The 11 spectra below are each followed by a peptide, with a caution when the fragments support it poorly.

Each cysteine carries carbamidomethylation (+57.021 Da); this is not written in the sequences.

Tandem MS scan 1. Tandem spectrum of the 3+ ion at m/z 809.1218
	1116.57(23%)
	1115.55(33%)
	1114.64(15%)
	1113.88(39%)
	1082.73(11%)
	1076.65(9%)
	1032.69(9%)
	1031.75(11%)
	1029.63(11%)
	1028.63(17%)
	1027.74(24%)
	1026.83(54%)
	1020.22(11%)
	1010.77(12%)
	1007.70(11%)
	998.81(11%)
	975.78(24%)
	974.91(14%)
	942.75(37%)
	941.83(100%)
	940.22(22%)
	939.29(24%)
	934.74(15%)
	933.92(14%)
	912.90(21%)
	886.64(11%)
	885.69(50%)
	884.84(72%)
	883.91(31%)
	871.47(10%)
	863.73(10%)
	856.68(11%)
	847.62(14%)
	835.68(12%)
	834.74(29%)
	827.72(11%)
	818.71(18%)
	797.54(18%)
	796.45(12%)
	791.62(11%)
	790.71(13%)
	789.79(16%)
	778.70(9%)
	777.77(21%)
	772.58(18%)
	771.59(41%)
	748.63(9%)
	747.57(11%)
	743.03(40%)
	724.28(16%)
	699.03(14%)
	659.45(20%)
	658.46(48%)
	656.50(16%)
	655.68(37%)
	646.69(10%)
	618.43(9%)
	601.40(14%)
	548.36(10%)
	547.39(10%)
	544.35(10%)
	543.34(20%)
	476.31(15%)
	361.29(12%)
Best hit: AGLWDSLLGEARAGSGILLLGSIR
Conf.: 90%
Formula: C108H181N31O32 | Observed mass: 2424.344 Da
What each peak is: 543.34 = b5; 544.35 = b5 iso1; 658.46 = y6; 659.45 = y6 iso1; 743.03 = b15++; 771.59 = y7; 772.58 = y7 iso1; 856.68 = b8; 884.84 = b18++ or y8; 941.83 = y9; 942.75 = y9 iso1

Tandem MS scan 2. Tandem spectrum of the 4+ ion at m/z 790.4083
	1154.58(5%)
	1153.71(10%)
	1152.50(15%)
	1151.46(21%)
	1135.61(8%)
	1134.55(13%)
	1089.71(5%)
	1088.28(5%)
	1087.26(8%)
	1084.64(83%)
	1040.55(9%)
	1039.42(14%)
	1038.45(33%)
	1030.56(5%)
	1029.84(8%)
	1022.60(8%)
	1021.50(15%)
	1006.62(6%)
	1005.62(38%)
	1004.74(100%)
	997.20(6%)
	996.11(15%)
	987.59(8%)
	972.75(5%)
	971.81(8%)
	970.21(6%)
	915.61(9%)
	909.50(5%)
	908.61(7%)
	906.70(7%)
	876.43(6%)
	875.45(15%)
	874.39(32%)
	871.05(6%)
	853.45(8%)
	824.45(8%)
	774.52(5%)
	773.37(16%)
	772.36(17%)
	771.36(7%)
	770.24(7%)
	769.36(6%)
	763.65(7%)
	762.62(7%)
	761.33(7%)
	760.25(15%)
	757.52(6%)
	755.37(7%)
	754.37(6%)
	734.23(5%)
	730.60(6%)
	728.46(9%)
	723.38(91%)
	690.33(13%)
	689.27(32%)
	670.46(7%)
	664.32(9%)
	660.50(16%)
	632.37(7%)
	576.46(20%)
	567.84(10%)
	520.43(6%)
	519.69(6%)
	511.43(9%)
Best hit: FLYDTNVGAGLPVIENLQNLLNAGDELQK
Conf.: 90%
Formula: C141H224N36O46 | Observed mass: 3157.604 Da
What each peak is: 632.37 = y5; 689.27 = y6; 690.33 = y6 iso1; 728.46 = y13++; 754.37 = b6; 760.25 = y7; 761.33 = y7 iso1; 853.45 = b7; 874.39 = y8; 875.45 = y8 iso1; 987.59 = y9; 1004.74 = y18++; 1038.45 = b10; 1039.42 = b10 iso1; 1089.71 = y20++; 1151.46 = b11; 1152.50 = b11 iso1

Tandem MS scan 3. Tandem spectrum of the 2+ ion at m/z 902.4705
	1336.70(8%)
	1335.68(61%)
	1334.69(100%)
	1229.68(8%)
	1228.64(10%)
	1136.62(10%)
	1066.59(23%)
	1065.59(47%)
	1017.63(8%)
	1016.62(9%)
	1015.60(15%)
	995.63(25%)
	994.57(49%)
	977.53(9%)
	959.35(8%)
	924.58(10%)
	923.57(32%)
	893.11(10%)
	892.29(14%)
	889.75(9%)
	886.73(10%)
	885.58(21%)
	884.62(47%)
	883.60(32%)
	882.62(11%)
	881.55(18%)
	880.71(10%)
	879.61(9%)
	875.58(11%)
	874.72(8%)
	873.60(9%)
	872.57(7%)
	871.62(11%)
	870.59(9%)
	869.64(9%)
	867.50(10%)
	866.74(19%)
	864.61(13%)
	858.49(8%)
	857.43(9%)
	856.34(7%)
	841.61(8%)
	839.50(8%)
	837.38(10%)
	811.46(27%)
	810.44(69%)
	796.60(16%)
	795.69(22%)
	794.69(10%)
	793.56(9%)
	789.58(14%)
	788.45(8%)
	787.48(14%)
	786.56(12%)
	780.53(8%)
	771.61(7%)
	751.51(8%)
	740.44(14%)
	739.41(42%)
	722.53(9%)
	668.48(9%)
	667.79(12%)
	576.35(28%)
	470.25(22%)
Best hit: LLNEPTAAAIAYGLDSGK
Conf.: 99%
Formula: C80H130N20O27 | Observed mass: 1802.926 Da
What each peak is: 470.25 = b4; 576.35 = y6; 668.48 = b6; 739.41 = y7 or b7; 789.58 = y16++; 810.44 = y8 or b8; 881.55 = b9; 882.62 = b9 iso1; 923.57 = y9; 924.58 = y9 iso1; 977.53 = b10-NH3 or y10-NH3; 994.57 = y10; 995.63 = y10 iso1; 1065.59 = y11; 1066.59 = y11 iso1; 1136.62 = y12; 1228.64 = b12; 1229.68 = b12 iso1; 1334.69 = y14; 1335.68 = y14 iso1

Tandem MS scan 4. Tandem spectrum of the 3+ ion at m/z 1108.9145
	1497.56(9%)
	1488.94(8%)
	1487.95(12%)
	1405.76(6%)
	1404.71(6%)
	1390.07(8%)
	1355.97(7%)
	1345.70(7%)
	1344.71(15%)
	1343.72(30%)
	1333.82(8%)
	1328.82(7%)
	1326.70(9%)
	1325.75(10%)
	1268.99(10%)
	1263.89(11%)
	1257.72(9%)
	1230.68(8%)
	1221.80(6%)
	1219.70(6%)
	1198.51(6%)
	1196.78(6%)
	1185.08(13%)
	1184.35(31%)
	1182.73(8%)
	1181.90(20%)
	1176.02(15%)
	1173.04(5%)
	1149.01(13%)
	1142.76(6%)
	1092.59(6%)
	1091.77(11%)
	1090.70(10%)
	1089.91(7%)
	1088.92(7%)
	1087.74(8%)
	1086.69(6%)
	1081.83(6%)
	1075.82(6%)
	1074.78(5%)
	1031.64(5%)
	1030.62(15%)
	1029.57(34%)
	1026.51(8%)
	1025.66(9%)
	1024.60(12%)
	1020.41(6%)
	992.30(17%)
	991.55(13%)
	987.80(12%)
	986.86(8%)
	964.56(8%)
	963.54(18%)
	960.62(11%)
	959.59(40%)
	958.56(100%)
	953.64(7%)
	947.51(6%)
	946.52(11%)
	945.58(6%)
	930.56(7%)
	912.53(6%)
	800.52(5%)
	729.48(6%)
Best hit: ASQNTLNAYGPLLPELLGGSADLAPSNLTIWK
Conf.: 65%
Not ruled out: ASQNTLNAYGPILPELLGGSADLAPSNLTIWK 25%
I/L variants: identical fragment masses.
Observed mass: 3323.722 Da
What each peak is (top candidate): 729.48 = b7; 800.52 = b8; 946.52 = b9-NH3 or b19-H2O++; 958.56 = y8; 959.59 = y8 iso1; 963.54 = b9; 964.56 = b9 iso1; 991.55 = y19++; 1020.41 = b10; 1029.57 = y9; 1030.62 = y9 iso1; 1142.76 = y10; 1149.01 = b23++; 1181.90 = y23++; 1184.35 = b24++; 1230.68 = b12; 1257.72 = y11; 1325.75 = b13-H2O; 1328.82 = y12; 1343.72 = b13; 1344.71 = b13 iso1; 1355.97 = y26++; 1487.95 = b30-H2O++

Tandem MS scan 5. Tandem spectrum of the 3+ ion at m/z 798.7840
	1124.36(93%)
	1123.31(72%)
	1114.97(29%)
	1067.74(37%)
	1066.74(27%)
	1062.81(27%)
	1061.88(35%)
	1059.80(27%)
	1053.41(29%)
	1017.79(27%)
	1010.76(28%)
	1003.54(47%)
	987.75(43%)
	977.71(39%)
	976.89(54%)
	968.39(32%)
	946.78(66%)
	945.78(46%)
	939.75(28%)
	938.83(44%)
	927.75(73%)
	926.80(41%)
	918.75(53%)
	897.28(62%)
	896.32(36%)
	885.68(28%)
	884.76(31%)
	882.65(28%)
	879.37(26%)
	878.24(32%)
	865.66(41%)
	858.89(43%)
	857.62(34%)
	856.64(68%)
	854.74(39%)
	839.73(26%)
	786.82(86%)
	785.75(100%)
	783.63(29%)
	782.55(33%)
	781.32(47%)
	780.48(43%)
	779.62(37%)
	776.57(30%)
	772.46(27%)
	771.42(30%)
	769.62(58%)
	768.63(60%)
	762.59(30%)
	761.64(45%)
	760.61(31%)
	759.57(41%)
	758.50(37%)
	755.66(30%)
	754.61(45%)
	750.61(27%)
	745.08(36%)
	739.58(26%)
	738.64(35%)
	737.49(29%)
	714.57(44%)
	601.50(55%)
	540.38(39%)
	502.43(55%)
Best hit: AAQGIVPKPLDATQM(+15.99)AALVELLK isolated at M+1
Conf.: 90%
Formula: C107H185N27O32S | Observed mass: 2393.330 Da (M+1 peak)
What each peak is: 502.43 = y4; 540.38 = b6; 601.50 = y5; 714.57 = y6; 785.75 = y7; 856.64 = y8; 857.62 = y8 iso1; 897.28 = b18++; 927.75 = y17++; 946.78 = b19++; 1003.54 = y9; 1053.41 = y20-H2O++; 1067.74 = b21++; 1124.36 = b22++

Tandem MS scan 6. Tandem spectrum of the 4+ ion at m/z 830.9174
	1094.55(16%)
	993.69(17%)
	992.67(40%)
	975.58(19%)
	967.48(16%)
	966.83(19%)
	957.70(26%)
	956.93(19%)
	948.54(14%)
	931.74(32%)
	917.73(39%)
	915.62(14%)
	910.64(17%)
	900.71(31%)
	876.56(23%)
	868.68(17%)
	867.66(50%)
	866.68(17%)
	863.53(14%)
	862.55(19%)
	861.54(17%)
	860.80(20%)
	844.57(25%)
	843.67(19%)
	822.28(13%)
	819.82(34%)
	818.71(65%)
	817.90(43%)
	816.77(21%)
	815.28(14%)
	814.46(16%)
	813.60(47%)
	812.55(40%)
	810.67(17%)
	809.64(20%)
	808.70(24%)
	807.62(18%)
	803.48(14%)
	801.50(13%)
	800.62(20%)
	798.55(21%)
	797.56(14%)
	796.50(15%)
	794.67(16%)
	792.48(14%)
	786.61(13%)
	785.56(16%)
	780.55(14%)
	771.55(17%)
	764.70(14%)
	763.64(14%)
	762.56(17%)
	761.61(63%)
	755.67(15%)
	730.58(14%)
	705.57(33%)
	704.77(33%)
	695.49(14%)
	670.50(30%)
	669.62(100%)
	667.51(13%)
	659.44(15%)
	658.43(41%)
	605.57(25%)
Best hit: LFSFAETAEENGYQVIIAGAGGAAHLPGM(+15.99)IAAK
Conf.: 90%
Formula: C149H230N38O46S | Observed mass: 3319.640 Da
What each peak is: 695.49 = b6; 704.77 = y16++; 761.61 = y17++; 796.50 = b7; 817.90 = y18++; 867.66 = y19++; 900.71 = b16++; 931.74 = y20++; 956.93 = b17++; 992.67 = b18++

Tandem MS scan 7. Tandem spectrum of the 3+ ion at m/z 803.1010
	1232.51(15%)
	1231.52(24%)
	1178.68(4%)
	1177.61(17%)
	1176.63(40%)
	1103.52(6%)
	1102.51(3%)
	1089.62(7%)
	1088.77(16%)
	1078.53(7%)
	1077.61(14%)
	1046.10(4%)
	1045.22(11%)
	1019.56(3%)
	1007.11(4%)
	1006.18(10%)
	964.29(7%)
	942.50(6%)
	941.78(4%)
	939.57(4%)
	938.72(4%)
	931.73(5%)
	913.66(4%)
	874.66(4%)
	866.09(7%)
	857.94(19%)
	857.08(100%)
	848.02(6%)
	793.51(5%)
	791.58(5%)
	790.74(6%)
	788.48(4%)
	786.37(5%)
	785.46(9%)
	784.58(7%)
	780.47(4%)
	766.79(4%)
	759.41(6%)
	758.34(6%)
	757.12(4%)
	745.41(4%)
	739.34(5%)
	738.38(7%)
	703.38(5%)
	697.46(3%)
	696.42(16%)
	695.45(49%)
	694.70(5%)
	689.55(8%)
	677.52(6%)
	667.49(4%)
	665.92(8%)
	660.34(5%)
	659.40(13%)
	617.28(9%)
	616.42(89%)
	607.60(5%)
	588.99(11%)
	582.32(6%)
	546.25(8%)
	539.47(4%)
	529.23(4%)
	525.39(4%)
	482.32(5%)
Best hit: IIAVGAGIPGDIVPDCTVINLSGR
Conf.: 90%
Formula: C105H179N29O33S | Observed mass: 2406.281 Da
What each peak is: 525.39 = b6; 529.23 = y5-NH3; 546.25 = y5; 582.32 = b7; 588.99 = b13++; 616.42 = y11++; 659.40 = y6; 660.34 = y6 iso1; 665.92 = y12++; 695.45 = b8; 696.42 = b8 iso1; 758.34 = y7; 857.08 = y16++; 1006.18 = y20++; 1019.56 = y9; 1045.22 = b21++; 1077.61 = b12; 1078.53 = b12 iso1; 1088.77 = b22++; 1176.63 = b13; 1177.61 = b13 iso1; 1231.52 = y11; 1232.51 = y11 iso1

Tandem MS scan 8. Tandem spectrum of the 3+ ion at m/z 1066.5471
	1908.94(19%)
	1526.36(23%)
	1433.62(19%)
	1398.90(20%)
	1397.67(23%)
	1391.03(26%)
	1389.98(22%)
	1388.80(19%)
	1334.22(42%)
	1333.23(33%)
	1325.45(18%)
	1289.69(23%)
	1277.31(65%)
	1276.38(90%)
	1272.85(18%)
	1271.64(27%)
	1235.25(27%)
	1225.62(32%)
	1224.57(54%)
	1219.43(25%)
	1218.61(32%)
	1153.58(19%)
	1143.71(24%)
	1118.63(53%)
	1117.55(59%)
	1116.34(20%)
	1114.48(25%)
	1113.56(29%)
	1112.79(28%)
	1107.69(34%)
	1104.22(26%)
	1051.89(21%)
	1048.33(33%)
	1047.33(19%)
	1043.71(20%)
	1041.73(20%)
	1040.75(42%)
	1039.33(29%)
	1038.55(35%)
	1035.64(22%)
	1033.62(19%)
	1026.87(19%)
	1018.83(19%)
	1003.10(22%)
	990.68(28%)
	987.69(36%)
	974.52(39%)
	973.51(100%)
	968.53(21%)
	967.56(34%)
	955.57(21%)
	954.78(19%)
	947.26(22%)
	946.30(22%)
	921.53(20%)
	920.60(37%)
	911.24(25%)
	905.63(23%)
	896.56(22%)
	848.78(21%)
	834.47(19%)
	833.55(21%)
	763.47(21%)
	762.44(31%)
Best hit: VEATPQDIIAWTEGNALVATGSPFSPVIWK
Conf.: 90%
Formula: C148H225N35O44 | Observed mass: 3196.619 Da
What each peak is: 848.78 = b16++; 896.56 = b17-H2O++; 905.63 = b17++; 967.56 = b9; 968.53 = b9 iso1; 973.51 = y8; 974.52 = y8 iso1; 987.69 = y19++; 990.68 = b19++; 1038.55 = b10; 1040.75 = b20++; 1104.22 = b22-H2O++; 1116.34 = y21++; 1117.55 = y10; 1218.61 = y11; 1219.43 = y11 iso1; 1224.57 = b11; 1225.62 = b11 iso1; 1235.25 = b24++; 1271.64 = y12-H2O; 1289.69 = y12; 1388.80 = y13; 1526.36 = b29++; 1908.94 = b18

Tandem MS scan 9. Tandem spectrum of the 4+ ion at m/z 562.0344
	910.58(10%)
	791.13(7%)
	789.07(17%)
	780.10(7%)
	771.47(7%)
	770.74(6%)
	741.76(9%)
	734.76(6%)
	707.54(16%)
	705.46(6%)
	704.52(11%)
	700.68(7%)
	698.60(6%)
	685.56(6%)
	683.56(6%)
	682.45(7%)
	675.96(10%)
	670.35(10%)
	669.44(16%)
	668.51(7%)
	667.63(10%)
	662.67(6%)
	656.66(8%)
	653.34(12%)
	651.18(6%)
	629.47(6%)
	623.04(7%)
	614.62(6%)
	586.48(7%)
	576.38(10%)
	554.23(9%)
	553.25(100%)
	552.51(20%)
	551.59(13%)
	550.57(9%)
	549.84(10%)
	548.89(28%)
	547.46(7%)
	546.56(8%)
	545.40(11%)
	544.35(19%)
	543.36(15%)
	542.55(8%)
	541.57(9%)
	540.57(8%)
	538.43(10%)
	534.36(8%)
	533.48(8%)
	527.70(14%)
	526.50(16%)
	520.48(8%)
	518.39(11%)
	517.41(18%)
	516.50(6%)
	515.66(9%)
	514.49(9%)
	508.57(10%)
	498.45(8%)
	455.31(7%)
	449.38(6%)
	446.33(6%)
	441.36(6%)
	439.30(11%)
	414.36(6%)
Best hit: LAEEIIYGVEHVSTGASNDIK
Conf.: 90%
Formula: C98H157N25O35 | Observed mass: 2244.108 Da
What each peak is: 538.43 = b5-H2O; 576.38 = y5; 669.44 = b6; 704.52 = y7; 705.46 = y7 iso1; 707.54 = y14++; 771.47 = b14++; 789.07 = y15++

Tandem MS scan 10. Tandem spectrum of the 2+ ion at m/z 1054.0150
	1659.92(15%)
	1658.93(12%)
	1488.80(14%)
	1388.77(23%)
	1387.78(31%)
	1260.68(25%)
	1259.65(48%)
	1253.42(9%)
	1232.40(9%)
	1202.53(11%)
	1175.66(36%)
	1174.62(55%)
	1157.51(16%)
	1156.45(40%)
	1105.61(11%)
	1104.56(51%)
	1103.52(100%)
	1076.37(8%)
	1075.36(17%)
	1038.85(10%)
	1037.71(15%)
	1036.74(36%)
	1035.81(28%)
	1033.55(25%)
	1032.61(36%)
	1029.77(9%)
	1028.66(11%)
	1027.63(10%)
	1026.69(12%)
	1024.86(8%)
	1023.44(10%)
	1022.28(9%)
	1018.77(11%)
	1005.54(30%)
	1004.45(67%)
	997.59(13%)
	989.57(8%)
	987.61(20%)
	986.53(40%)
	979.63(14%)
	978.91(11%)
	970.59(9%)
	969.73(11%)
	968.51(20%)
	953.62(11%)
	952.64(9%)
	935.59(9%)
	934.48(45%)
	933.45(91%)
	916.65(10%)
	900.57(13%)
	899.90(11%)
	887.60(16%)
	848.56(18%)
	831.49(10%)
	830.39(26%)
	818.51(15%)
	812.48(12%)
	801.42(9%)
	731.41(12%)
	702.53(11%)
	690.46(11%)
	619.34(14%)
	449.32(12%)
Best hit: VSISTTMGAGVAVDQAGLSASAN
Conf.: 90%
Formula: C86H147N25O34S | Observed mass: 2106.015 Da
What each peak is: 449.32 = y5; 619.34 = y7; 690.46 = y8; 702.53 = b7-H2O; 801.42 = y9-NH3; 818.51 = y9; 830.39 = b9-H2O; 831.49 = b9-H2O iso1; 848.56 = b9; 887.60 = b10-H2O; 933.45 = y10; 934.48 = y10 iso1; 986.53 = b11-H2O; 987.61 = b11-H2O iso1; 1004.45 = b11; 1005.54 = b11 iso1; 1032.61 = y11; 1033.55 = y11 iso1; 1103.52 = y12; 1104.56 = y12 iso1; 1174.62 = b13; 1175.66 = b13 iso1; 1202.53 = y13; 1259.65 = y14; 1260.68 = y14 iso1; 1387.78 = y16; 1388.77 = y16 iso1; 1488.80 = b16; 1658.93 = b18; 1659.92 = b18 iso1

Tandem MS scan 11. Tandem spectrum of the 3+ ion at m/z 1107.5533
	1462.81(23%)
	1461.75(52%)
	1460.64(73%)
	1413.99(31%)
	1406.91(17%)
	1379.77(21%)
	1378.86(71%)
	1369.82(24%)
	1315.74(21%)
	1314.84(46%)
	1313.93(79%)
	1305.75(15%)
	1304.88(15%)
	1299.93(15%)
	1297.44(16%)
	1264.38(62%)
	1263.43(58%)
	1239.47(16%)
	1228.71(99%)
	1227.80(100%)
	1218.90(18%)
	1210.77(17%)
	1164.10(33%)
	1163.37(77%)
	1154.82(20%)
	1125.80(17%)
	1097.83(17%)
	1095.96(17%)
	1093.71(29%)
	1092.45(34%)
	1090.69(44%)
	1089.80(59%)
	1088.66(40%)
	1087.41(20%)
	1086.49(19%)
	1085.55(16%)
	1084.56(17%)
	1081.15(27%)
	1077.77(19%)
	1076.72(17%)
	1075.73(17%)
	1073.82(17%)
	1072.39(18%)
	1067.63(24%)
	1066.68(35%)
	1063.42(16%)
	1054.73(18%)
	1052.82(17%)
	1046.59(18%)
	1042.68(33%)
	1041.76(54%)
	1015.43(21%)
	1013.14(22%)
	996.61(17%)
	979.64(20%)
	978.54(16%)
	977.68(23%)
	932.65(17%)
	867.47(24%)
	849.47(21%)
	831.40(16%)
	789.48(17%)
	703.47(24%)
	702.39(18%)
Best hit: LFSFAETAEENGYQVIIAGAGGAAHLPGM(+15.99)IAAK
Conf.: 90%
Formula: C149H230N38O46S | Observed mass: 3319.638 Da
What each peak is: 703.47 = y7; 849.47 = b8-H2O; 867.47 = b8 or y19++; 996.61 = b9; 1013.14 = y21++; 1041.76 = y22++; 1163.37 = y24++; 1227.80 = y25++; 1239.47 = b11; 1263.43 = y26++; 1313.93 = y27++; 1413.99 = y29++; 1460.64 = b29++

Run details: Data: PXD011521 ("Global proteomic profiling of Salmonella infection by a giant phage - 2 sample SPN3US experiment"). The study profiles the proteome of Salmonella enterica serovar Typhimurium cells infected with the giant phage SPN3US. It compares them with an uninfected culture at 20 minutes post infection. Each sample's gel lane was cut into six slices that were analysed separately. Proteins were subjected to digestion with trypsin. Analysis was carried out on LTQ Orbitrap Velos. Fragments were measured at unit resolution, so match them within 0.5 m/z.